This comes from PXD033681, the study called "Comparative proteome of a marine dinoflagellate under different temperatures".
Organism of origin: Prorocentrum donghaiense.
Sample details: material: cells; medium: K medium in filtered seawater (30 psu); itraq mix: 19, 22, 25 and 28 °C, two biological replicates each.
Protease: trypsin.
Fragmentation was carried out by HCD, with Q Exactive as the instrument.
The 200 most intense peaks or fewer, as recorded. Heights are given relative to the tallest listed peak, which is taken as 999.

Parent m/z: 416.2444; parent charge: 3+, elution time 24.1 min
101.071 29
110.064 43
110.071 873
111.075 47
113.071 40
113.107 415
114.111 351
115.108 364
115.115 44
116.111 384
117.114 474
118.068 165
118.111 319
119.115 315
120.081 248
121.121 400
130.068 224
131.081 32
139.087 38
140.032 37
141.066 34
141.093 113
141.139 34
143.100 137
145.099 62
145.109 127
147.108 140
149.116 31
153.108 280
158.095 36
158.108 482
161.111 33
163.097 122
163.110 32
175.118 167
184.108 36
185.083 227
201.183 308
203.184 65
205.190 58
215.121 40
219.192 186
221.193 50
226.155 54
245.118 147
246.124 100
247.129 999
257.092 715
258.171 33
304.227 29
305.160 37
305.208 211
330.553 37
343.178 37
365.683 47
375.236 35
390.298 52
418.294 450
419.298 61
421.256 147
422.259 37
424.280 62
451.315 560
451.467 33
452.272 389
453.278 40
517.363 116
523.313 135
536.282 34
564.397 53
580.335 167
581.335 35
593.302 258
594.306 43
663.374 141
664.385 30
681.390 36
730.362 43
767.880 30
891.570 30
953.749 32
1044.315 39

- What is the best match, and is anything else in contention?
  {"[iTRAQ8plex]-LVHGDVFR": "99%"}

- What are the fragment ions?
  175.118 -> y1+, 421.256 -> y3+, 536.282 -> y4+, 593.302 -> y5+, 730.362 -> y6+, 365.683 -> y6++, 418.294 -> b1+, 517.363 -> b2+, 158.095 -> y1-NH3+, 305.160 -> y2-NH3+, 390.298 -> a1+, 110.071 -> immonium H, 113.107 -> tag reporter, 114.111 -> tag reporter, 115.108 -> tag reporter, 115.115 -> tag reporter, 116.111 -> tag reporter, 117.114 -> tag reporter, 118.111 -> tag reporter, 119.115 -> tag reporter, 121.121 -> tag reporter, 111.075 -> immonium H isotope, 419.298 -> b1+ isotope, 422.259 -> y3+ isotope, 594.306 -> y5+ isotope

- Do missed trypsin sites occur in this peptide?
  No missed cleavages.